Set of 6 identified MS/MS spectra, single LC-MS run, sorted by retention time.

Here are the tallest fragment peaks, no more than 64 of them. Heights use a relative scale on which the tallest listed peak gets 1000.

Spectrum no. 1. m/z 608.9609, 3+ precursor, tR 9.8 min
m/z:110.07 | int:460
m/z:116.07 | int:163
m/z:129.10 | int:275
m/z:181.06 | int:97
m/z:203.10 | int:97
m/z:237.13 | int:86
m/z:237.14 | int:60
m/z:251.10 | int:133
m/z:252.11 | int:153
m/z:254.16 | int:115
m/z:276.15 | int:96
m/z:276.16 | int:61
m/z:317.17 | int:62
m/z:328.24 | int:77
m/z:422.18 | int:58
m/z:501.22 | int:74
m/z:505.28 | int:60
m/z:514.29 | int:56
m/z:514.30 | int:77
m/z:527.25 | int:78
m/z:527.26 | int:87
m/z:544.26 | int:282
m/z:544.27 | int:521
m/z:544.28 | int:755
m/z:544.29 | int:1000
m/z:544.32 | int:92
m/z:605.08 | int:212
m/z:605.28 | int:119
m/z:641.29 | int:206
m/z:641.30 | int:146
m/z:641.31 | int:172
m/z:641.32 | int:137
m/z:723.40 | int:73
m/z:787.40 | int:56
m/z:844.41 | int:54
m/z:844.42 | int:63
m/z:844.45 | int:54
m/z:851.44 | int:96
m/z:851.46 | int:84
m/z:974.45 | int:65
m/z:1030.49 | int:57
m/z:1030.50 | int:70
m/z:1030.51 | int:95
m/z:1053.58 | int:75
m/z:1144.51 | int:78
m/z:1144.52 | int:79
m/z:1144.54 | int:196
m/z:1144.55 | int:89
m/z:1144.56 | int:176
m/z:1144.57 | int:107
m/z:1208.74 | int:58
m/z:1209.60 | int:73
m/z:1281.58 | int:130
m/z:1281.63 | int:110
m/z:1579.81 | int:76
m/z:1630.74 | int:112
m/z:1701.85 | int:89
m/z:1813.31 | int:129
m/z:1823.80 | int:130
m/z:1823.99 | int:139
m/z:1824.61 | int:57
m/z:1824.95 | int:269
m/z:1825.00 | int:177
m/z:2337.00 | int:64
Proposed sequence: HNTRITQWEDPRSQG
Match confidence: 0.90
Theoretical neutral mass: 1823.8663 Da; Taxon: Homo sapiens
Assigned peaks:
m/z:110.07 | int:460 | label:immonium H
m/z:116.07 | int:163 | label:unassigned
m/z:129.10 | int:275 | label:unassigned
m/z:181.06 | int:97 | label:unassigned
m/z:203.10 | int:97 | label:unassigned
m/z:237.13 | int:86 | label:unassigned
m/z:237.14 | int:60 | label:unassigned
m/z:251.10 | int:133 | label:unassigned
m/z:252.11 | int:153 | label:b2
m/z:254.16 | int:115 | label:unassigned
m/z:276.15 | int:96 | label:unassigned
m/z:276.16 | int:61 | label:unassigned
m/z:317.17 | int:62 | label:unassigned
m/z:328.24 | int:77 | label:unassigned
m/z:422.18 | int:58 | label:unassigned
m/z:501.22 | int:74 | label:unassigned
m/z:505.28 | int:60 | label:unassigned
m/z:514.29 | int:56 | label:unassigned
m/z:514.30 | int:77 | label:unassigned
m/z:527.25 | int:78 | label:unassigned
m/z:527.26 | int:87 | label:y5-NH3
m/z:544.26 | int:282 | label:unassigned
m/z:544.27 | int:521 | label:unassigned
m/z:544.28 | int:755 | label:y5
m/z:544.29 | int:1000 | label:unassigned
m/z:544.32 | int:92 | label:unassigned
m/z:605.08 | int:212 | label:unassigned
m/z:605.28 | int:119 | label:unassigned
m/z:641.29 | int:206 | label:unassigned
m/z:641.30 | int:146 | label:b10++
m/z:641.31 | int:172 | label:unassigned
m/z:641.32 | int:137 | label:unassigned
m/z:723.40 | int:73 | label:b6
m/z:787.40 | int:56 | label:y13++
m/z:844.41 | int:54 | label:y14++
m/z:844.42 | int:63 | label:unassigned
m/z:844.45 | int:54 | label:unassigned
m/z:851.44 | int:96 | label:unassigned
m/z:851.46 | int:84 | label:b7
m/z:974.45 | int:65 | label:y8
m/z:1030.49 | int:57 | label:unassigned
m/z:1030.50 | int:70 | label:unassigned
m/z:1030.51 | int:95 | label:unassigned
m/z:1053.58 | int:75 | label:unassigned
m/z:1144.51 | int:78 | label:unassigned
m/z:1144.52 | int:79 | label:unassigned
m/z:1144.54 | int:196 | label:unassigned
m/z:1144.55 | int:89 | label:unassigned
m/z:1144.56 | int:176 | label:unassigned
m/z:1144.57 | int:107 | label:unassigned
m/z:1208.74 | int:58 | label:unassigned
m/z:1209.60 | int:73 | label:unassigned
m/z:1281.58 | int:130 | label:b10
m/z:1281.63 | int:110 | label:unassigned
m/z:1579.81 | int:76 | label:unassigned
m/z:1630.74 | int:112 | label:unassigned
m/z:1701.85 | int:89 | label:unassigned
m/z:1813.31 | int:129 | label:unassigned
m/z:1823.80 | int:130 | label:unassigned
m/z:1823.99 | int:139 | label:unassigned
m/z:1824.61 | int:57 | label:unassigned
m/z:1824.95 | int:269 | label:unassigned
m/z:1825.00 | int:177 | label:unassigned
m/z:2337.00 | int:64 | label:unassigned

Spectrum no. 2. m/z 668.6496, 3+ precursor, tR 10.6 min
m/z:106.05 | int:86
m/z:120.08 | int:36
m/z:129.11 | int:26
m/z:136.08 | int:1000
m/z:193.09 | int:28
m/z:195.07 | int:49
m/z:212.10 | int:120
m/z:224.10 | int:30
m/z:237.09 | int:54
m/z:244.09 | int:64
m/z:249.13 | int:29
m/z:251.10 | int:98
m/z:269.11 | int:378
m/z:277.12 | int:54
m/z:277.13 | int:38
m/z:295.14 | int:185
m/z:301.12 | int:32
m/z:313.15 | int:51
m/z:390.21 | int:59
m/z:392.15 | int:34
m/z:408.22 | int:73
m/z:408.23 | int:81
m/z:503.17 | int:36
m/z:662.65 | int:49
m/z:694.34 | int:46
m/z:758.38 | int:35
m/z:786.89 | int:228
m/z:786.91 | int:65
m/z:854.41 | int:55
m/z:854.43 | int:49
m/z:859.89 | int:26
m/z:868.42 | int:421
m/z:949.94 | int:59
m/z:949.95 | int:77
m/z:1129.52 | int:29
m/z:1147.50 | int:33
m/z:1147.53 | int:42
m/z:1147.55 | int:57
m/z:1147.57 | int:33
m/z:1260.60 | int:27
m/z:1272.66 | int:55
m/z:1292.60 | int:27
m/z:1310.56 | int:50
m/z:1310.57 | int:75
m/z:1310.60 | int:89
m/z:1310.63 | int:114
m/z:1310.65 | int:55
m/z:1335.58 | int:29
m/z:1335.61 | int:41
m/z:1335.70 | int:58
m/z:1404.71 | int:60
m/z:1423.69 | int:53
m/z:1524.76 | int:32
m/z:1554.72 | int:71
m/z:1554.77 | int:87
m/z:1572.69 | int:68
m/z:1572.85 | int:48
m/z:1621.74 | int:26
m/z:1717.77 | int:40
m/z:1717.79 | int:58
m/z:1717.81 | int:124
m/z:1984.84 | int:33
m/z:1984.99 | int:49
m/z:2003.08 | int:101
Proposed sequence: NPTIKKNAEFEDQGYYS
Match confidence: 0.99
Theoretical neutral mass: 2002.9272 Da; Taxon: Homo sapiens
Assigned peaks:
m/z:106.05 | int:86 | label:y1
m/z:120.08 | int:36 | label:unassigned
m/z:129.11 | int:26 | label:unassigned
m/z:136.08 | int:1000 | label:immonium Y
m/z:193.09 | int:28 | label:unassigned
m/z:195.07 | int:49 | label:unassigned
m/z:212.10 | int:120 | label:b2
m/z:224.10 | int:30 | label:unassigned
m/z:237.09 | int:54 | label:unassigned
m/z:244.09 | int:64 | label:internal DQ
m/z:249.13 | int:29 | label:unassigned
m/z:251.10 | int:98 | label:y2-H2O
m/z:269.11 | int:378 | label:y2
m/z:277.12 | int:54 | label:internal EF
m/z:277.13 | int:38 | label:unassigned
m/z:295.14 | int:185 | label:b3-H2O
m/z:301.12 | int:32 | label:internal DQG
m/z:313.15 | int:51 | label:b3
m/z:390.21 | int:59 | label:unassigned
m/z:392.15 | int:34 | label:internal FED
m/z:408.22 | int:73 | label:unassigned
m/z:408.23 | int:81 | label:unassigned
m/z:503.17 | int:36 | label:unassigned
m/z:662.65 | int:49 | label:parent-H2O+++
m/z:694.34 | int:46 | label:b12++
m/z:758.38 | int:35 | label:b13++
m/z:786.89 | int:228 | label:b14++
m/z:786.91 | int:65 | label:unassigned
m/z:854.41 | int:55 | label:unassigned
m/z:854.43 | int:49 | label:unassigned
m/z:859.89 | int:26 | label:unassigned
m/z:868.42 | int:421 | label:b15++
m/z:949.94 | int:59 | label:unassigned
m/z:949.95 | int:77 | label:b16++
m/z:1129.52 | int:29 | label:unassigned
m/z:1147.50 | int:33 | label:unassigned
m/z:1147.53 | int:42 | label:unassigned
m/z:1147.55 | int:57 | label:unassigned
m/z:1147.57 | int:33 | label:unassigned
m/z:1260.60 | int:27 | label:unassigned
m/z:1272.66 | int:55 | label:b11
m/z:1292.60 | int:27 | label:unassigned
m/z:1310.56 | int:50 | label:unassigned
m/z:1310.57 | int:75 | label:unassigned
m/z:1310.60 | int:89 | label:unassigned
m/z:1310.63 | int:114 | label:unassigned
m/z:1310.65 | int:55 | label:unassigned
m/z:1335.58 | int:29 | label:unassigned
m/z:1335.61 | int:41 | label:unassigned
m/z:1335.70 | int:58 | label:unassigned
m/z:1404.71 | int:60 | label:unassigned
m/z:1423.69 | int:53 | label:unassigned
m/z:1524.76 | int:32 | label:unassigned
m/z:1554.72 | int:71 | label:unassigned
m/z:1554.77 | int:87 | label:b14-H2O
m/z:1572.69 | int:68 | label:unassigned
m/z:1572.85 | int:48 | label:unassigned
m/z:1621.74 | int:26 | label:unassigned
m/z:1717.77 | int:40 | label:unassigned
m/z:1717.79 | int:58 | label:unassigned
m/z:1717.81 | int:124 | label:b15-H2O
m/z:1984.84 | int:33 | label:unassigned
m/z:1984.99 | int:49 | label:unassigned
m/z:2003.08 | int:101 | label:unassigned

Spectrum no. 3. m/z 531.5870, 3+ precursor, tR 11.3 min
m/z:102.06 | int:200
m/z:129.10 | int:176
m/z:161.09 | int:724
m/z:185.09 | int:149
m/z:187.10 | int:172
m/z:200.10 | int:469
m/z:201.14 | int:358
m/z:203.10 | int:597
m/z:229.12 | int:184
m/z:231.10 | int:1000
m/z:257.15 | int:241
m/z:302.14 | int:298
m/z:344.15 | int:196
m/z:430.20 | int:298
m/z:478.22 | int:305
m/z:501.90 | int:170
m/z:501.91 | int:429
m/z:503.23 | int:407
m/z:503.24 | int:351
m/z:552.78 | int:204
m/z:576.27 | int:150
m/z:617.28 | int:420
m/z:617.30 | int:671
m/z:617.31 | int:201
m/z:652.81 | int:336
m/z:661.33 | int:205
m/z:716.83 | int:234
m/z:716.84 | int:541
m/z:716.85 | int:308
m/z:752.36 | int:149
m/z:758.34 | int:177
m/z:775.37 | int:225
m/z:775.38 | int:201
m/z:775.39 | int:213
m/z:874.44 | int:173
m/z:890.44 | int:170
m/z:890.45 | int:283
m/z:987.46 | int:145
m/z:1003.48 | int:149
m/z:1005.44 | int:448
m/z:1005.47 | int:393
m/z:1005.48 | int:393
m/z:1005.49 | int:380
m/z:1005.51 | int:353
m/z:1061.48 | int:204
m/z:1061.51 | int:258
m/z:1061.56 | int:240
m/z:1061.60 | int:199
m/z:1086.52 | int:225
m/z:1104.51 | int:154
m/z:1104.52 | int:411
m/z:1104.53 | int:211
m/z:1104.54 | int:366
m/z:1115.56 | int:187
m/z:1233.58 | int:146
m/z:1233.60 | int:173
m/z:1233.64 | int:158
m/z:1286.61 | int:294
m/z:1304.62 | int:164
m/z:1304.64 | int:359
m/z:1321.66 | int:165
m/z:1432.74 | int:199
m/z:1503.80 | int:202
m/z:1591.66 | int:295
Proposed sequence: TEAQKGFQDVEAQAA
Match confidence: 0.99
Theoretical neutral mass: 1591.7478 Da; Taxon: Homo sapiens
Assigned peaks:
m/z:102.06 | int:200 | label:immonium E
m/z:129.10 | int:176 | label:unassigned
m/z:161.09 | int:724 | label:y2
m/z:185.09 | int:149 | label:unassigned
m/z:187.10 | int:172 | label:unassigned
m/z:200.10 | int:469 | label:unassigned
m/z:201.14 | int:358 | label:unassigned
m/z:203.10 | int:597 | label:a2
m/z:229.12 | int:184 | label:unassigned
m/z:231.10 | int:1000 | label:b2
m/z:257.15 | int:241 | label:unassigned
m/z:302.14 | int:298 | label:b3
m/z:344.15 | int:196 | label:internal DVE
m/z:430.20 | int:298 | label:b4
m/z:478.22 | int:305 | label:unassigned
m/z:501.90 | int:170 | label:unassigned
m/z:501.91 | int:429 | label:unassigned
m/z:503.23 | int:407 | label:unassigned
m/z:503.24 | int:351 | label:b9++
m/z:552.78 | int:204 | label:b10++
m/z:576.27 | int:150 | label:unassigned
m/z:617.28 | int:420 | label:b11++
m/z:617.30 | int:671 | label:unassigned
m/z:617.31 | int:201 | label:unassigned
m/z:652.81 | int:336 | label:b12++
m/z:661.33 | int:205 | label:unassigned
m/z:716.83 | int:234 | label:unassigned
m/z:716.84 | int:541 | label:b13++
m/z:716.85 | int:308 | label:unassigned
m/z:752.36 | int:149 | label:b14++
m/z:758.34 | int:177 | label:unassigned
m/z:775.37 | int:225 | label:unassigned
m/z:775.38 | int:201 | label:unassigned
m/z:775.39 | int:213 | label:unassigned
m/z:874.44 | int:173 | label:unassigned
m/z:890.44 | int:170 | label:b8
m/z:890.45 | int:283 | label:unassigned
m/z:987.46 | int:145 | label:b9-H2O
m/z:1003.48 | int:149 | label:unassigned
m/z:1005.44 | int:448 | label:unassigned
m/z:1005.47 | int:393 | label:b9
m/z:1005.48 | int:393 | label:unassigned
m/z:1005.49 | int:380 | label:unassigned
m/z:1005.51 | int:353 | label:unassigned
m/z:1061.48 | int:204 | label:unassigned
m/z:1061.51 | int:258 | label:unassigned
m/z:1061.56 | int:240 | label:unassigned
m/z:1061.60 | int:199 | label:unassigned
m/z:1086.52 | int:225 | label:b10-H2O
m/z:1104.51 | int:154 | label:unassigned
m/z:1104.52 | int:411 | label:unassigned
m/z:1104.53 | int:211 | label:b10
m/z:1104.54 | int:366 | label:unassigned
m/z:1115.56 | int:187 | label:unassigned
m/z:1233.58 | int:146 | label:b11
m/z:1233.60 | int:173 | label:unassigned
m/z:1233.64 | int:158 | label:unassigned
m/z:1286.61 | int:294 | label:b12-H2O
m/z:1304.62 | int:164 | label:b12
m/z:1304.64 | int:359 | label:unassigned
m/z:1321.66 | int:165 | label:unassigned
m/z:1432.74 | int:199 | label:unassigned
m/z:1503.80 | int:202 | label:unassigned
m/z:1591.66 | int:295 | label:unassigned

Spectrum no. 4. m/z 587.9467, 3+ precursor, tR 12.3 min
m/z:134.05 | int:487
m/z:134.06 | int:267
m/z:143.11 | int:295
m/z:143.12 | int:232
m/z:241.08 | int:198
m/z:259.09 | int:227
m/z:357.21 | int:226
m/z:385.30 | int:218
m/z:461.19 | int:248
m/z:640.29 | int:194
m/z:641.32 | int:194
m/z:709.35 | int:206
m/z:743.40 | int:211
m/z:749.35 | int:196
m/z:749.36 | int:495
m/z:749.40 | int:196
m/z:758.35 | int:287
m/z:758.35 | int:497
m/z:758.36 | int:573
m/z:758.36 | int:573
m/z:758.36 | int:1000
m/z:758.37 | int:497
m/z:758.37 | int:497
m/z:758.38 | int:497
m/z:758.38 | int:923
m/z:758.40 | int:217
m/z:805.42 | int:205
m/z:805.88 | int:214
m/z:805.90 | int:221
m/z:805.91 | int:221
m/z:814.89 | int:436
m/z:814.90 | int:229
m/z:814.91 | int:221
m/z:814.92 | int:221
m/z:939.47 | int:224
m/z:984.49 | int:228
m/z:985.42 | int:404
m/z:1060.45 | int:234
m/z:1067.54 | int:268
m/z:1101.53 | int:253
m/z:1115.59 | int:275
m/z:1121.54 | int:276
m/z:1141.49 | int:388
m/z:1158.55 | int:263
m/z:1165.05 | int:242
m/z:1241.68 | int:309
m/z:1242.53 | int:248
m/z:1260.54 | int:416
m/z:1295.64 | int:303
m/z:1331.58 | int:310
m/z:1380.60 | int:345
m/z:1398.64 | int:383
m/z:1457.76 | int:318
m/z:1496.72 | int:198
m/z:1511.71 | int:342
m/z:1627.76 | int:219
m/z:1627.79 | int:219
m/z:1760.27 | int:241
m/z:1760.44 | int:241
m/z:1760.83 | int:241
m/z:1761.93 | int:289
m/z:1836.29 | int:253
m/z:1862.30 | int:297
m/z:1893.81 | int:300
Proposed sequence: EEEDKKEDVGTVVGID
Match confidence: 0.90
Theoretical neutral mass: 1760.8316 Da; Taxon: Homo sapiens
Assigned peaks:
m/z:134.05 | int:487 | label:y1
m/z:134.06 | int:267 | label:unassigned
m/z:143.11 | int:295 | label:unassigned
m/z:143.12 | int:232 | label:unassigned
m/z:241.08 | int:198 | label:b2-H2O
m/z:259.09 | int:227 | label:b2
m/z:357.21 | int:226 | label:internal VGTV
m/z:385.30 | int:218 | label:unassigned
m/z:461.19 | int:248 | label:unassigned
m/z:640.29 | int:194 | label:unassigned
m/z:641.32 | int:194 | label:unassigned
m/z:709.35 | int:206 | label:unassigned
m/z:743.40 | int:211 | label:unassigned
m/z:749.35 | int:196 | label:unassigned
m/z:749.36 | int:495 | label:b14-H2O++
m/z:749.40 | int:196 | label:unassigned
m/z:758.35 | int:287 | label:unassigned
m/z:758.35 | int:497 | label:unassigned
m/z:758.36 | int:573 | label:unassigned
m/z:758.36 | int:573 | label:unassigned
m/z:758.36 | int:1000 | label:b14++
m/z:758.37 | int:497 | label:unassigned
m/z:758.37 | int:497 | label:unassigned
m/z:758.38 | int:497 | label:unassigned
m/z:758.38 | int:923 | label:unassigned
m/z:758.40 | int:217 | label:unassigned
m/z:805.42 | int:205 | label:unassigned
m/z:805.88 | int:214 | label:unassigned
m/z:805.90 | int:221 | label:b15-H2O++
m/z:805.91 | int:221 | label:unassigned
m/z:814.89 | int:436 | label:unassigned
m/z:814.90 | int:229 | label:b15++
m/z:814.91 | int:221 | label:unassigned
m/z:814.92 | int:221 | label:unassigned
m/z:939.47 | int:224 | label:unassigned
m/z:984.49 | int:228 | label:unassigned
m/z:985.42 | int:404 | label:b8-H2O
m/z:1060.45 | int:234 | label:unassigned
m/z:1067.54 | int:268 | label:unassigned
m/z:1101.53 | int:253 | label:unassigned
m/z:1115.59 | int:275 | label:unassigned
m/z:1121.54 | int:276 | label:unassigned
m/z:1141.49 | int:388 | label:b10-H2O
m/z:1158.55 | int:263 | label:unassigned
m/z:1165.05 | int:242 | label:unassigned
m/z:1241.68 | int:309 | label:y12-H2O
m/z:1242.53 | int:248 | label:b11-H2O
m/z:1260.54 | int:416 | label:b11
m/z:1295.64 | int:303 | label:unassigned
m/z:1331.58 | int:310 | label:unassigned
m/z:1380.60 | int:345 | label:unassigned
m/z:1398.64 | int:383 | label:unassigned
m/z:1457.76 | int:318 | label:unassigned
m/z:1496.72 | int:198 | label:unassigned
m/z:1511.71 | int:342 | label:unassigned
m/z:1627.76 | int:219 | label:unassigned
m/z:1627.79 | int:219 | label:unassigned
m/z:1760.27 | int:241 | label:unassigned
m/z:1760.44 | int:241 | label:unassigned
m/z:1760.83 | int:241 | label:unassigned
m/z:1761.93 | int:289 | label:unassigned
m/z:1836.29 | int:253 | label:unassigned
m/z:1862.30 | int:297 | label:unassigned
m/z:1893.81 | int:300 | label:unassigned

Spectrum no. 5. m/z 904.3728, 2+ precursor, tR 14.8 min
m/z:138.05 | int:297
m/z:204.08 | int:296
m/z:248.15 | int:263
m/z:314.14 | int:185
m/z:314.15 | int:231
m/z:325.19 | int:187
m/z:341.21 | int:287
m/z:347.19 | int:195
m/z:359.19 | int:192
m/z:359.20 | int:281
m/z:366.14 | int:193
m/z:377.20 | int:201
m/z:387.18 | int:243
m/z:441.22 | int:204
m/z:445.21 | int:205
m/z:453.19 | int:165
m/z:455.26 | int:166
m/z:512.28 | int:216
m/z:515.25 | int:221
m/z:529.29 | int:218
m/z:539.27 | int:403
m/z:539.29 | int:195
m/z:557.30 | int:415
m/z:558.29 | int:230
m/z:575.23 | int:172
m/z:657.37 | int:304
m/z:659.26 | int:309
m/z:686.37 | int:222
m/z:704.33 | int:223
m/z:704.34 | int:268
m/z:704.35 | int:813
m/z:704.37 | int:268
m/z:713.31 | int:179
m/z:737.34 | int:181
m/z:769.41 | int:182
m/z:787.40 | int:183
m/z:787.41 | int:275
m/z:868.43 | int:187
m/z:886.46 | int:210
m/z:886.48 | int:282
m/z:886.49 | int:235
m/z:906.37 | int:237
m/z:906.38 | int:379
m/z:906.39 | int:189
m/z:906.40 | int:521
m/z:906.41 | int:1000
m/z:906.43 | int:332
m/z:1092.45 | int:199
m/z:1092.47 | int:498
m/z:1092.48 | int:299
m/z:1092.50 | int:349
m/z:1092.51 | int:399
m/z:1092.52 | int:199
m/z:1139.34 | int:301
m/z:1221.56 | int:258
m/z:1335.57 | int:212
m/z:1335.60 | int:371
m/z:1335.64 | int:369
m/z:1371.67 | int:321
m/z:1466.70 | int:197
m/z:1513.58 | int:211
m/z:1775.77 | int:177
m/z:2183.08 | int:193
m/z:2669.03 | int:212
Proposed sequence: DDNQNEWGDEDLETK
Match confidence: 0.90
Theoretical neutral mass: 1806.7180 Da; Taxon: Homo sapiens
Assigned peaks:
m/z:138.05 | int:297 | label:unassigned
m/z:204.08 | int:296 | label:unassigned
m/z:248.15 | int:263 | label:y2
m/z:314.14 | int:185 | label:unassigned
m/z:314.15 | int:231 | label:unassigned
m/z:325.19 | int:187 | label:unassigned
m/z:341.21 | int:287 | label:unassigned
m/z:347.19 | int:195 | label:unassigned
m/z:359.19 | int:192 | label:unassigned
m/z:359.20 | int:281 | label:y3-H2O
m/z:366.14 | int:193 | label:unassigned
m/z:377.20 | int:201 | label:y3
m/z:387.18 | int:243 | label:unassigned
m/z:441.22 | int:204 | label:unassigned
m/z:445.21 | int:205 | label:unassigned
m/z:453.19 | int:165 | label:unassigned
m/z:455.26 | int:166 | label:unassigned
m/z:512.28 | int:216 | label:unassigned
m/z:515.25 | int:221 | label:unassigned
m/z:529.29 | int:218 | label:unassigned
m/z:539.27 | int:403 | label:unassigned
m/z:539.29 | int:195 | label:unassigned
m/z:557.30 | int:415 | label:unassigned
m/z:558.29 | int:230 | label:unassigned
m/z:575.23 | int:172 | label:unassigned
m/z:657.37 | int:304 | label:unassigned
m/z:659.26 | int:309 | label:unassigned
m/z:686.37 | int:222 | label:unassigned
m/z:704.33 | int:223 | label:unassigned
m/z:704.34 | int:268 | label:unassigned
m/z:704.35 | int:813 | label:unassigned
m/z:704.37 | int:268 | label:unassigned
m/z:713.31 | int:179 | label:unassigned
m/z:737.34 | int:181 | label:unassigned
m/z:769.41 | int:182 | label:unassigned
m/z:787.40 | int:183 | label:unassigned
m/z:787.41 | int:275 | label:unassigned
m/z:868.43 | int:187 | label:unassigned
m/z:886.46 | int:210 | label:unassigned
m/z:886.48 | int:282 | label:unassigned
m/z:886.49 | int:235 | label:unassigned
m/z:906.37 | int:237 | label:unassigned
m/z:906.38 | int:379 | label:unassigned
m/z:906.39 | int:189 | label:unassigned
m/z:906.40 | int:521 | label:y8
m/z:906.41 | int:1000 | label:unassigned
m/z:906.43 | int:332 | label:unassigned
m/z:1092.45 | int:199 | label:unassigned
m/z:1092.47 | int:498 | label:unassigned
m/z:1092.48 | int:299 | label:y9
m/z:1092.50 | int:349 | label:unassigned
m/z:1092.51 | int:399 | label:unassigned
m/z:1092.52 | int:199 | label:unassigned
m/z:1139.34 | int:301 | label:unassigned
m/z:1221.56 | int:258 | label:unassigned
m/z:1335.57 | int:212 | label:y11
m/z:1335.60 | int:371 | label:unassigned
m/z:1335.64 | int:369 | label:unassigned
m/z:1371.67 | int:321 | label:unassigned
m/z:1466.70 | int:197 | label:unassigned
m/z:1513.58 | int:211 | label:unassigned
m/z:1775.77 | int:177 | label:unassigned
m/z:2183.08 | int:193 | label:unassigned
m/z:2669.03 | int:212 | label:unassigned

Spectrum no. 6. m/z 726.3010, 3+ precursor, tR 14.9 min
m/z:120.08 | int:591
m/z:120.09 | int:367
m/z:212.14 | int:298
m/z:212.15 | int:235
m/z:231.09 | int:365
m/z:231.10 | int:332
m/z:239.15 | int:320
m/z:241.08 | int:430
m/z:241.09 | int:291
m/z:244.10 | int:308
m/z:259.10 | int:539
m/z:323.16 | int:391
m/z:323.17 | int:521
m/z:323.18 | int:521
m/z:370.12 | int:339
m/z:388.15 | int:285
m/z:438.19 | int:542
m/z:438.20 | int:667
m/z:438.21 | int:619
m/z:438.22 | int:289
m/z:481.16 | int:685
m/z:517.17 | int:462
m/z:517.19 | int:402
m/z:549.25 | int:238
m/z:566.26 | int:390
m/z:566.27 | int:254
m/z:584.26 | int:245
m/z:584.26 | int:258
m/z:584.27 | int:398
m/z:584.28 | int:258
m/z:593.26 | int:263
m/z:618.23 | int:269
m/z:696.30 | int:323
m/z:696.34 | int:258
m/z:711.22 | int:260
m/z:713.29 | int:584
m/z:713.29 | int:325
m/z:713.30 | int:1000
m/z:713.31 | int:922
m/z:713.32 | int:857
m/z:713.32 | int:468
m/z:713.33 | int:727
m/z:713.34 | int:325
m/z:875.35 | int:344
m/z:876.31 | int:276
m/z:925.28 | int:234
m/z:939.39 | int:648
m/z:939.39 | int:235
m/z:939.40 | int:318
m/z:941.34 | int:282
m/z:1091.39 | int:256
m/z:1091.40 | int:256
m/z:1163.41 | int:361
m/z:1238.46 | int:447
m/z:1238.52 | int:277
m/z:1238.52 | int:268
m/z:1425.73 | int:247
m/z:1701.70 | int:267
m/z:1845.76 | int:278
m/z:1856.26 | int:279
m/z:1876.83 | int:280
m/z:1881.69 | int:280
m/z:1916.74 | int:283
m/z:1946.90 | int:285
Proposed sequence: EEEEETETNFPEPPQDQE
Match confidence: 0.90
Theoretical neutral mass: 2175.8604 Da; Taxon: Homo sapiens
Assigned peaks:
m/z:120.08 | int:591 | label:immonium F
m/z:120.09 | int:367 | label:unassigned
m/z:212.14 | int:298 | label:unassigned
m/z:212.15 | int:235 | label:unassigned
m/z:231.09 | int:365 | label:unassigned
m/z:231.10 | int:332 | label:a2
m/z:239.15 | int:320 | label:unassigned
m/z:241.08 | int:430 | label:b2-H2O
m/z:241.09 | int:291 | label:unassigned
m/z:244.10 | int:308 | label:unassigned
m/z:259.10 | int:539 | label:b2
m/z:323.16 | int:391 | label:unassigned
m/z:323.17 | int:521 | label:internal PPQ
m/z:323.18 | int:521 | label:unassigned
m/z:370.12 | int:339 | label:b3-H2O
m/z:388.15 | int:285 | label:b3
m/z:438.19 | int:542 | label:unassigned
m/z:438.20 | int:667 | label:internal PPQD
m/z:438.21 | int:619 | label:unassigned
m/z:438.22 | int:289 | label:unassigned
m/z:481.16 | int:685 | label:unassigned
m/z:517.17 | int:462 | label:b4
m/z:517.19 | int:402 | label:unassigned
m/z:549.25 | int:238 | label:unassigned
m/z:566.26 | int:390 | label:internal PPQDQ
m/z:566.27 | int:254 | label:unassigned
m/z:584.26 | int:245 | label:unassigned
m/z:584.26 | int:258 | label:unassigned
m/z:584.27 | int:398 | label:unassigned
m/z:584.28 | int:258 | label:unassigned
m/z:593.26 | int:263 | label:unassigned
m/z:618.23 | int:269 | label:unassigned
m/z:696.30 | int:323 | label:y6-NH3
m/z:696.34 | int:258 | label:unassigned
m/z:711.22 | int:260 | label:unassigned
m/z:713.29 | int:584 | label:unassigned
m/z:713.29 | int:325 | label:unassigned
m/z:713.30 | int:1000 | label:unassigned
m/z:713.31 | int:922 | label:y6
m/z:713.32 | int:857 | label:unassigned
m/z:713.32 | int:468 | label:unassigned
m/z:713.33 | int:727 | label:unassigned
m/z:713.34 | int:325 | label:unassigned
m/z:875.35 | int:344 | label:unassigned
m/z:876.31 | int:276 | label:b7
m/z:925.28 | int:234 | label:unassigned
m/z:939.39 | int:648 | label:unassigned
m/z:939.39 | int:235 | label:unassigned
m/z:939.40 | int:318 | label:y8
m/z:941.34 | int:282 | label:unassigned
m/z:1091.39 | int:256 | label:unassigned
m/z:1091.40 | int:256 | label:b9
m/z:1163.41 | int:361 | label:unassigned
m/z:1238.46 | int:447 | label:b10
m/z:1238.52 | int:277 | label:unassigned
m/z:1238.52 | int:268 | label:unassigned
m/z:1425.73 | int:247 | label:unassigned
m/z:1701.70 | int:267 | label:unassigned
m/z:1845.76 | int:278 | label:unassigned
m/z:1856.26 | int:279 | label:unassigned
m/z:1876.83 | int:280 | label:unassigned
m/z:1881.69 | int:280 | label:unassigned
m/z:1916.74 | int:283 | label:unassigned
m/z:1946.90 | int:285 | label:unassigned

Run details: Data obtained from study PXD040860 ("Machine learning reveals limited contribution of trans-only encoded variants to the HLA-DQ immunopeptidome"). Sampled organism(s): Homo sapiens. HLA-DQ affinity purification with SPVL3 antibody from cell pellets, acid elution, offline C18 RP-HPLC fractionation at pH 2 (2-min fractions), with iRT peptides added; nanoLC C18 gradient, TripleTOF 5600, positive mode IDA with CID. Keep in mind that nobody digested this sample with a protease before measuring it. For these measurements the instrument was TripleTOF 5600.